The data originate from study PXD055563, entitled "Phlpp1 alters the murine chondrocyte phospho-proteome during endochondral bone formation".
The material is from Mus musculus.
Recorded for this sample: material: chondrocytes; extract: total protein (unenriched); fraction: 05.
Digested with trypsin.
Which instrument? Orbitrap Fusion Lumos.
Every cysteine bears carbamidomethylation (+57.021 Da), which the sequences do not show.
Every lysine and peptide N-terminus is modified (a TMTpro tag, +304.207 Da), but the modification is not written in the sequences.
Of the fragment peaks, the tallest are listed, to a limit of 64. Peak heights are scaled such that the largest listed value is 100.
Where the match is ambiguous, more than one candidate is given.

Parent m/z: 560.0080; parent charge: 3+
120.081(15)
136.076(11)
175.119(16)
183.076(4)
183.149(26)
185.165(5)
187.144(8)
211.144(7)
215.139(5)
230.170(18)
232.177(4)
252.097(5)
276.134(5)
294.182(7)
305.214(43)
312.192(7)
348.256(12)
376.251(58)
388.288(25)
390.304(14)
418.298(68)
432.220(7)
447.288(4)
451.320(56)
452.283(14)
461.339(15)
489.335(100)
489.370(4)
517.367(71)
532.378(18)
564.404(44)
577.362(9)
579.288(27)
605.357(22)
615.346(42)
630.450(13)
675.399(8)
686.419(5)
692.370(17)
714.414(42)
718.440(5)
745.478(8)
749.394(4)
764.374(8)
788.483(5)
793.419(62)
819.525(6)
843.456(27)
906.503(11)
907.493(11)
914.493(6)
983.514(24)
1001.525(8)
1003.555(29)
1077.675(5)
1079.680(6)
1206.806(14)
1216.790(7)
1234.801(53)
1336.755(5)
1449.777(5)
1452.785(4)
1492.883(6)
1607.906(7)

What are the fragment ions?
m/z 120.081: immonium F
m/z 136.076: immonium Y
m/z 305.214: whole tag
m/z 451.320: y1
m/z 452.283: b1
m/z 564.404: y2
m/z 605.357: y8-NH3(2+)
m/z 615.346: b2
m/z 686.419: a3
m/z 714.414: b3
m/z 843.456: b4
m/z 914.493: b5
m/z 983.514: b6-H2O
m/z 1001.525: b6

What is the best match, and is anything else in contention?
1. FYVEASILK (confidence 99%)

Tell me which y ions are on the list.
y1 and y2.

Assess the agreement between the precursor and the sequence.
Error +1.4 ppm vs. calculated m/z 560.0072.